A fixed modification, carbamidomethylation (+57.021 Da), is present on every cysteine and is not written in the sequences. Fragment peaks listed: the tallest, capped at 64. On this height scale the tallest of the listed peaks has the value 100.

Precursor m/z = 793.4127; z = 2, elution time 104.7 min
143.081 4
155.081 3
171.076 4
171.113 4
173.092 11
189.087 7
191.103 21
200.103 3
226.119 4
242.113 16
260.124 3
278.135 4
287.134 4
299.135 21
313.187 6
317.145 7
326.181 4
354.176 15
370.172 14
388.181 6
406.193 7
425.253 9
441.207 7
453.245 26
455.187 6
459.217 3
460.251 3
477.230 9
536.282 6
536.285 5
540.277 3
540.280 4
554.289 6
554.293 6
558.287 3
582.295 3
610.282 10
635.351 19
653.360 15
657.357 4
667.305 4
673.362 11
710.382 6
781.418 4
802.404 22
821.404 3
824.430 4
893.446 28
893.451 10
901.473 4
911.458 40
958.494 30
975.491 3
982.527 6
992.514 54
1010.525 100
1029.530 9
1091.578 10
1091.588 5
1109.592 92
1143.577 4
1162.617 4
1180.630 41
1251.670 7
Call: GPAGAVTVGNSVVAAGSTA - near certain
Modifications: none | Molecular formula: C66H112N20O25 | Explained intensity: 73% | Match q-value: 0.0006 | Neutral mass: 1584.811 Da | Stretches of unproven order: G1-P2, G4-A5, T18-A19
Peak identities: 191.103 -> y2 | 278.135 -> y3 | 406.193 -> y5 | 477.230 -> y6 | 155.081 -> b2 | 226.119 -> b3 | 354.176 -> b5 | 453.245 -> b6 | 554.293 -> b7 | 653.360 -> b8 | 710.382 -> b9 | 824.430 -> b10 | 911.458 -> b11 | 1010.525 -> b12 | 1109.592 -> b13 | 1180.630 -> b14 | 1251.670 -> b15 | 173.092 -> y2-H2O | 260.124 -> y3-H2O | 317.145 -> y4-H2O | 388.181 -> y5-H2O | 459.217 -> y6-H2O | 558.287 -> y7-H2O | 657.357 -> y8-H2O | 536.282 -> b7-H2O | 635.351 -> b8-H2O | 893.446 -> b11-H2O | 992.514 -> b12-H2O | 1091.588 -> b13-H2O | 1162.617 -> b14-H2O | 326.181 -> a5 | 425.253 -> a6 | 982.527 -> a12 | 143.081 -> internal-AA | 171.076 -> internal-ST-H2O | 171.113 -> internal-AV | 189.087 -> internal-ST | 200.103 -> internal-AGA | 287.134 -> internal-AAGS

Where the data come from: The sample material stems from Schaalia odontolytica. Conditions of this sample: material: cell wall; medium: brain heart infusion (BHI) broth; time: 24 h growth; extract: mutanolysin-released cell wall proteins. The digesting enzyme was trypsin. Measured on Orbitrap Fusion.